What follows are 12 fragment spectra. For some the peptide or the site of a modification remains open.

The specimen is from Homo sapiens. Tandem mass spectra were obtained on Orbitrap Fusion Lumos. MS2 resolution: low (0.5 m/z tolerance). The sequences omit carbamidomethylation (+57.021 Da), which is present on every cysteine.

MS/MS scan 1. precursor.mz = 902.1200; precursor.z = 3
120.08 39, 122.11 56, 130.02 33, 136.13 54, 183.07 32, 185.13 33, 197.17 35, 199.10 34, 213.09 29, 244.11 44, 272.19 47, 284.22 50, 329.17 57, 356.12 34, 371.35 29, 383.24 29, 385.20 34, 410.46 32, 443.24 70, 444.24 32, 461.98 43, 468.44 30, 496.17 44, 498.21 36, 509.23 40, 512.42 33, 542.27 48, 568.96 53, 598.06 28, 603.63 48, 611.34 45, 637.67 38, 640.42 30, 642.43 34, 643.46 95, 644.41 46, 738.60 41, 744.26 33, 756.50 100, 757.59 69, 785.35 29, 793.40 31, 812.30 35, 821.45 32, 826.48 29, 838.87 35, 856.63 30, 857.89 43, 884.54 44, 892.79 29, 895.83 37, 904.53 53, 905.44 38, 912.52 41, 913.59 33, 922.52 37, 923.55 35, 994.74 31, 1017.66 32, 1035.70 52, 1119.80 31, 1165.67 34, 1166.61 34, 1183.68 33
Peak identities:
- y7, 756.50
- y6, 643.46
- y4, 443.24
- y3, 329.17
- b9-18, 904.53
- y5, 542.27
- y2, 272.19
- y6 M+1, 644.41
- b6, 611.34
- y9, 912.52
- b9-18 M+1, 905.44
- b9, 922.52
- a2, 183.07
- b8, 821.45
- y15^2, 785.35
- y4-18^2, 213.09
- y16-18^2, 826.48
- y11^2, 598.06
Peptide call: IPADVDPLTITSSLSS(ph)DGVLTVNGPR
Confidence: low, 45%
Alternatives: IPADVDPLTITSSLS(ph)SDGVLTVNGPR [very low, 35%]; IPADVDPLTITSS(ph)LSSDGVLTVNGPR [very low, 10%]; IPADVDPLTITS(ph)SLSSDGVLTVNGPR [very low, 5%]

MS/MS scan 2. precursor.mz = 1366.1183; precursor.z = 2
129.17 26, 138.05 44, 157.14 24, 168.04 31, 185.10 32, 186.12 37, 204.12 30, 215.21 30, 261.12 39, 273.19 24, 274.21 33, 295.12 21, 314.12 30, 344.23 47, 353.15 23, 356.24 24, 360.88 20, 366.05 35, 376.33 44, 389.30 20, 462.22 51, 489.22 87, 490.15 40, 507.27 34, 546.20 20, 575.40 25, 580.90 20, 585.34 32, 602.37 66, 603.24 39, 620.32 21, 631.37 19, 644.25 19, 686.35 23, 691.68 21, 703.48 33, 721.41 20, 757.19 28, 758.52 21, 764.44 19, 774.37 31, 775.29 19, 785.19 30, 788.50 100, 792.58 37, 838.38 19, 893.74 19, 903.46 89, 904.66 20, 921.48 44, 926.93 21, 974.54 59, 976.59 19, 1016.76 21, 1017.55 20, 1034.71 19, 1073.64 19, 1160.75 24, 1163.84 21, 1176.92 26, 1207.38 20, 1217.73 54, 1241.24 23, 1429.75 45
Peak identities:
- y7, 788.50
- y8, 903.46
- y4 or b5-18, 489.22
- y5, 602.37
- y9, 974.54
- y12, 1217.73
- b4, 344.23
- y14, 1429.75
- y3, 376.33
- b9, 921.48
- y2, 261.12
- b8, 792.58
- b5, 507.27
- b7-18, 703.48
- y5-17, 585.34
- b8-18, 774.37
- y15-98^2, 757.19
- y1-18, 129.17
- b3, 273.19
- y11, 1160.75
- b6, 620.32
- y8 M+1, 904.66
- b7, 721.41
- b10, 1034.71
- y10, 1073.64
- a8, 764.44
- b8-18 M+1, 775.29
Peptide call: TGNAYLTAELST(ph)PDGSVADGEILDNK
Confidence: moderate, 75%
Alternatives: TGNAYLTAELS(ph)TPDGSVADGEILDNK [very low, 20%]

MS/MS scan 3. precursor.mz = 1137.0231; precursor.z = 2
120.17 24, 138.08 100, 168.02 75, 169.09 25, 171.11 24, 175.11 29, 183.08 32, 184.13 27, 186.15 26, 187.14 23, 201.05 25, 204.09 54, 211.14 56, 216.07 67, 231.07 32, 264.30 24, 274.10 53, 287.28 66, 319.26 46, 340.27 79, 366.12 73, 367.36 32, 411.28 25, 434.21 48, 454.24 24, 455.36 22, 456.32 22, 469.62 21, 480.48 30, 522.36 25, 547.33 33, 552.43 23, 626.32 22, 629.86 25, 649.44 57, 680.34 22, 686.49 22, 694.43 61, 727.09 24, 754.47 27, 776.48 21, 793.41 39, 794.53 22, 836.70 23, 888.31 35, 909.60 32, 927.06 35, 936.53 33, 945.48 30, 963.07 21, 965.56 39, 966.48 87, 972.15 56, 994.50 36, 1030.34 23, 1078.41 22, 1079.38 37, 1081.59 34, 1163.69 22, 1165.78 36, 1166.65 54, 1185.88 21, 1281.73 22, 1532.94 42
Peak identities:
- b4-18, 366.12
- b2, 216.07
- b3, 287.28
- y6, 694.43
- y4, 434.21
- y3, 319.26
- y7, 793.41
- y9, 965.56
- y11, 1165.78
- y5, 547.33
- b5-17, 480.48
- y1, 175.11
- imm F, 120.17
- y10, 1078.41
- b6, 626.32
- y7 M+1, 794.53
- y7-17, 776.48
Peptide call: SQAPLESS(ph)LDSLGDVFLDSGR
Confidence: low, 50%
Alternatives: SQAPLES(ph)SLDSLGDVFLDSGR [low, 40%]; SQAPLESSLDS(ph)LGDVFLDSGR [very low, 5%]

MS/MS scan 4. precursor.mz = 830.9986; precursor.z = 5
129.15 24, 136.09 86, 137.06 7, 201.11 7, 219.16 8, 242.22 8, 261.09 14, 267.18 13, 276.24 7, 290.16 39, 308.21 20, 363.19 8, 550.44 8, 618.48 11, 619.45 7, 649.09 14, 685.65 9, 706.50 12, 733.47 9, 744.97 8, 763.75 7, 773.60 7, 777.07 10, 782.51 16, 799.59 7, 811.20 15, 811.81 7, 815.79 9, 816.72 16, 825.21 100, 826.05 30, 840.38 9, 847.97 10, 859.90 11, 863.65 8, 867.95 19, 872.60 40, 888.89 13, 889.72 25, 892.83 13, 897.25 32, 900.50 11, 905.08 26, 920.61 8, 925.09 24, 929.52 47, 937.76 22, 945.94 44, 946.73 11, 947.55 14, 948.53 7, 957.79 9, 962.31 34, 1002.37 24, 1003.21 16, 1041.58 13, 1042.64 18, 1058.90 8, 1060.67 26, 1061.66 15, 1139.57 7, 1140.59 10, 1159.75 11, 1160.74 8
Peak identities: no assignments
Peptide call: unassigned

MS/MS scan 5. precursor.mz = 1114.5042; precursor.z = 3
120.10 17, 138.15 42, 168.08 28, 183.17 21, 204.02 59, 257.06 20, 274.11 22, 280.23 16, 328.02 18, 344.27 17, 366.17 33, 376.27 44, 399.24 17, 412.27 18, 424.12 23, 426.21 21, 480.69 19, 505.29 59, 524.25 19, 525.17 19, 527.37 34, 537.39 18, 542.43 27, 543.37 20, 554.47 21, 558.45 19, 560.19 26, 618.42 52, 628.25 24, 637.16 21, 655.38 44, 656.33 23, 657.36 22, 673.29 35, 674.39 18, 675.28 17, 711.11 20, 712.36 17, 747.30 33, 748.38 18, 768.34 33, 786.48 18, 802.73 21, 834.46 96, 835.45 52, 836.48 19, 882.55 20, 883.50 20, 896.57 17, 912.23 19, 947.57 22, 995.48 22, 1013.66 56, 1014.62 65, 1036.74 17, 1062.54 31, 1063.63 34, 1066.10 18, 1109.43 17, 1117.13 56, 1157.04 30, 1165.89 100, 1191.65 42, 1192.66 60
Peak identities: no assignments
Peptide call: no peptide assigned

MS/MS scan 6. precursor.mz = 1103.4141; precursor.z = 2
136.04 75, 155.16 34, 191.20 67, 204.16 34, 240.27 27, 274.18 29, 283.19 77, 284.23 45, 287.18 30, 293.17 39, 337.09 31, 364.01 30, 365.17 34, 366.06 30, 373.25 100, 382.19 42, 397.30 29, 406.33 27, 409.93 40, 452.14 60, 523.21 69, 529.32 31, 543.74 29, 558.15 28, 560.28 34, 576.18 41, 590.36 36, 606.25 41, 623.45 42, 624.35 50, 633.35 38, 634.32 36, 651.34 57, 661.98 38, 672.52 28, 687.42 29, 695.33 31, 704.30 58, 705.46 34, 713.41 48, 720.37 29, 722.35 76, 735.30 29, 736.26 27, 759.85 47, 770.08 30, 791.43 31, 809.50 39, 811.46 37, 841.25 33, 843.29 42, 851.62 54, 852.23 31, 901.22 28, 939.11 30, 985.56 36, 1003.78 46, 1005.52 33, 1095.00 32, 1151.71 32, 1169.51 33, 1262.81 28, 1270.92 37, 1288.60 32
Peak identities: no assignments
Peptide call: unidentified

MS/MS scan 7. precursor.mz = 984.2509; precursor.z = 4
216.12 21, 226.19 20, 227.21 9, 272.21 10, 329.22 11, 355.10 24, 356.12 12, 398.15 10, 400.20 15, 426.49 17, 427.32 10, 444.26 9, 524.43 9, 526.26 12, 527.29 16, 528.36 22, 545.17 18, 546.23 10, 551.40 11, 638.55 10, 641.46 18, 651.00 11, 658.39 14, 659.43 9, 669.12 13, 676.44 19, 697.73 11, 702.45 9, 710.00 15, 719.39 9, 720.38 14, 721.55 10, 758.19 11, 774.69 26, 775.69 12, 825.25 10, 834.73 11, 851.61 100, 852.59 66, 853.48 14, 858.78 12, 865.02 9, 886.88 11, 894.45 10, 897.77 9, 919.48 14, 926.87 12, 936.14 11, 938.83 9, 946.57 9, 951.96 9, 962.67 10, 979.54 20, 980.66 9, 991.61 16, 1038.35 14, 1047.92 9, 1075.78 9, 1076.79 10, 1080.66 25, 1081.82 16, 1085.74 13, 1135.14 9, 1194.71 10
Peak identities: no assignments
Peptide call: not identified

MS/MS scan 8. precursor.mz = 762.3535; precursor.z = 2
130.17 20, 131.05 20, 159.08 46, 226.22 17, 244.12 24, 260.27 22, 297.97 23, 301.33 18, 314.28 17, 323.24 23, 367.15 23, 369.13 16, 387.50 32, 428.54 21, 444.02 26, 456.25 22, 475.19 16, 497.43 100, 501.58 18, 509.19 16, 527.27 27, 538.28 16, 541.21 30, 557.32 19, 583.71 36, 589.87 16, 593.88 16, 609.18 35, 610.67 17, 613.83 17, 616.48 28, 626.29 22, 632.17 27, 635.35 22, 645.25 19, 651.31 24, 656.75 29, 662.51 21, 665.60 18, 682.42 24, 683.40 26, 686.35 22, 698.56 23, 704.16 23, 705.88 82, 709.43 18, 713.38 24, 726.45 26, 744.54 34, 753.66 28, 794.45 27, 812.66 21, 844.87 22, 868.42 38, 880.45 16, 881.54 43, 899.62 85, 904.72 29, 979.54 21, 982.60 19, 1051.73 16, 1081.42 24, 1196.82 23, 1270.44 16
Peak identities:
- y5, 497.43
- y9, 899.62
- b2, 159.08
- y11-98^2, 541.21
- p-18^2, 753.66
- b6-98, 527.27
- y8-18, 794.45
- y7, 683.40
- y2, 244.12
- p-98^2, 713.38
- y12-98, 1196.82
- y8, 812.66
- y1-17, 130.17
- a2, 131.05
- y3, 301.33
- y2-18, 226.22
Peptide call: SAADS(ph)ISESVPVGPK
Confidence: low, 50%
Alternatives: SAADSIS(ph)ESVPVGPK [very low, 25%]; SAADSISES(ph)VPVGPK [very low, 20%]

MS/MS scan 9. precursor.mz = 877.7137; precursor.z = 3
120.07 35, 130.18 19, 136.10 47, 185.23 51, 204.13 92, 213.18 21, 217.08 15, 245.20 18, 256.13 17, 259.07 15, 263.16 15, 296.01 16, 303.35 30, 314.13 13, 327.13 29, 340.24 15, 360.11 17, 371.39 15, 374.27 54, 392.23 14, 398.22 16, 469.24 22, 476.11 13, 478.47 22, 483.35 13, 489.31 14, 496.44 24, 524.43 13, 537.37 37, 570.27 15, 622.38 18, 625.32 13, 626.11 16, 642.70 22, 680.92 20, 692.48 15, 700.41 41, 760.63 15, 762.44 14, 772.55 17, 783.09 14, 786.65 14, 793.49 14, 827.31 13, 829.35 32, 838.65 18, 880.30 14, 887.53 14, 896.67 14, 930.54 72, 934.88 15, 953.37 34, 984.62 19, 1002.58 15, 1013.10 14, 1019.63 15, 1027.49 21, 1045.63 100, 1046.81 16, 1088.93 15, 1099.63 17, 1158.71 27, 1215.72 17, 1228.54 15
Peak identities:
- y9, 1045.63
- y2, 204.13
- y8, 930.54
- y4, 374.27
- a2, 185.23
- imm Y, 136.10
- y6, 700.41
- y5, 537.37
- imm F, 120.07
- b8, 953.37
- y7, 829.35
- y3, 303.35
- y10, 1158.71
- b5-98, 496.44
- y9-18, 1027.49
- b2, 213.18
- y1-17, 130.18
- b10, 1215.72
- y9 M+1, 1046.81
- y17^2, 1019.63
- b9-98, 1002.58
- b3, 314.13
- b6-98, 625.32
Peptide call: LVTS(ph)LEDDFDEELDTEYYAVGK
Confidence: moderate, 80%
Alternatives: LVT(ph)SLEDDFDEELDTEYYAVGK [very low, 20%]

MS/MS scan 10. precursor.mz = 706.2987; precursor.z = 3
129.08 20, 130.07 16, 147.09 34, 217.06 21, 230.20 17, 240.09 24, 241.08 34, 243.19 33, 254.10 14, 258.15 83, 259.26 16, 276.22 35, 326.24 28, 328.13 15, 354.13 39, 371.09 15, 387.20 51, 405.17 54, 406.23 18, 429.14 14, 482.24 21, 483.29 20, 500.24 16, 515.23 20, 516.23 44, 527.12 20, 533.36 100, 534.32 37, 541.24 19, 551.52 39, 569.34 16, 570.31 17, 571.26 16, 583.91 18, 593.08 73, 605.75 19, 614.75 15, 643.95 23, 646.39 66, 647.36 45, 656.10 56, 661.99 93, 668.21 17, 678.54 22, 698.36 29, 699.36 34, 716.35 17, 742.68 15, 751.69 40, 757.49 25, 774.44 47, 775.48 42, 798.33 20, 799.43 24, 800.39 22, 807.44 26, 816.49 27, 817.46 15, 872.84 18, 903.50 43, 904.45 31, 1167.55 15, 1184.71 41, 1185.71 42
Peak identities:
- y4, 533.36
- b2, 258.15
- y5, 646.39
- y3, 405.17
- y6, 774.44
- y7, 903.50
- y9-98^2, 551.52
- y4 M+1, 534.32
- y2, 276.22
- y1, 147.09
- b6-17, 699.36
- b2-17, 241.08
- y7 M+1, 904.45
- b6-18, 698.36
- b2-18, 240.09
- b7-18, 799.43
- b4-18, 482.24
- y4-18, 515.23
- y3 M+1, 406.23
- a2, 230.20
- b6, 716.35
- b5-17, 570.31
- b5-18, 569.34
- b4, 500.24
- b3, 371.09
Peptide call: QEIESETTS(ph)EEQIQEEK
Confidence: moderate, 80%
Alternatives: QEIESETT(ph)SEEQIQEEK [very low, 15%]

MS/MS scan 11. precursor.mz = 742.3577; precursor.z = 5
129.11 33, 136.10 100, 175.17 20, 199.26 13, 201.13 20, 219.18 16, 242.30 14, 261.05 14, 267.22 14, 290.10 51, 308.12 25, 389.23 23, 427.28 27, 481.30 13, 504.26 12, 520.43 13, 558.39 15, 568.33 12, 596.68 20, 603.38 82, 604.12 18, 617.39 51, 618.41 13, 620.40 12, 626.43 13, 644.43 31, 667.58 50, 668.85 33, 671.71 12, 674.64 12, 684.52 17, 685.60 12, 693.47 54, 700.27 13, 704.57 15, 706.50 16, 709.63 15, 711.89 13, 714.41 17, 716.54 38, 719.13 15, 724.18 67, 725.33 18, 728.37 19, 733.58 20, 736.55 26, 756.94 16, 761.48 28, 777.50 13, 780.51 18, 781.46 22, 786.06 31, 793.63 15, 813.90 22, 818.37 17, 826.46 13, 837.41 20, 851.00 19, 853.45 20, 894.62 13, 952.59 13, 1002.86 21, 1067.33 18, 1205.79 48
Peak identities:
- imm Y, 136.10
- y11^2, 603.38
- y13^2, 724.18
- y5, 617.39
- y2, 290.10
- y12^2, 667.58
- y11, 1205.79
- y6, 716.54
- y18^3, 668.85
- y7^2, 427.28
- b3, 308.12
- y3, 389.23
- y18^2, 1002.86
- y7, 853.45
- y1, 175.17
- y14^2, 780.51
- y19^2, 1067.33
- y16^2, 894.62
- y5 M+1, 618.41
- y8, 952.59
- b5, 568.33
- y4, 504.26
Peptide call: GSYMEVEDNRS(ph)QVETDDLILKPGVVHVIDVDR
Confidence: moderate, 65%
Alternatives: GS(ph)YMEVEDNRSQVETDDLILKPGVVHVIDVDR [very low, 20%]; GSYMEVEDNRSQVET(ph)DDLILKPGVVHVIDVDR [very low, 10%]

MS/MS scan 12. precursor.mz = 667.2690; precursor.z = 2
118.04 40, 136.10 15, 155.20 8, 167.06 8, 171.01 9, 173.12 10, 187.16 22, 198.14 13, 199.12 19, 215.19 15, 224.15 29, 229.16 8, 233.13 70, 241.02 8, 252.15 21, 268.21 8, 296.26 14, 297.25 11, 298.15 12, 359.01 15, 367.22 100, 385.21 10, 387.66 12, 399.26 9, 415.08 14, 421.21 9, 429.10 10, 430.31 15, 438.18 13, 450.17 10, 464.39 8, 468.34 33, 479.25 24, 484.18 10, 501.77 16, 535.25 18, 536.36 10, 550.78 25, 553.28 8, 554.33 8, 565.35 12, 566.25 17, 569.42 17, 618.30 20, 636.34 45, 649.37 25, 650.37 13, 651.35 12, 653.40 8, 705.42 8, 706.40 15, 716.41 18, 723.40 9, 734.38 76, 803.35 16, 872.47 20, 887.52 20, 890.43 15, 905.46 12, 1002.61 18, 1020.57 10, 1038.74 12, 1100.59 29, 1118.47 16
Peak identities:
- b7, 734.38
- y2, 233.13
- b7-98, 636.34
- y1, 118.04
- b5-98, 468.34
- p-98^2, 618.30
- b2, 199.12
- b5, 566.25
- b8-18, 803.35
- b11-98, 1118.47
- b9-98, 890.43
- b6-98, 565.35
- b8-98, 723.40
- b4, 399.26
- b3-18, 268.21
Peptide call: TPSLS(ph)PASS(ph)LDV
Confidence: very low, 30%
Alternatives: TPS(ph)LSPASS(ph)LDV [very low, 30%]; T(ph)PSLSPASS(ph)LDV [very low, 10%]; TPSLS(ph)PAS(ph)SLDV [very low, 10%]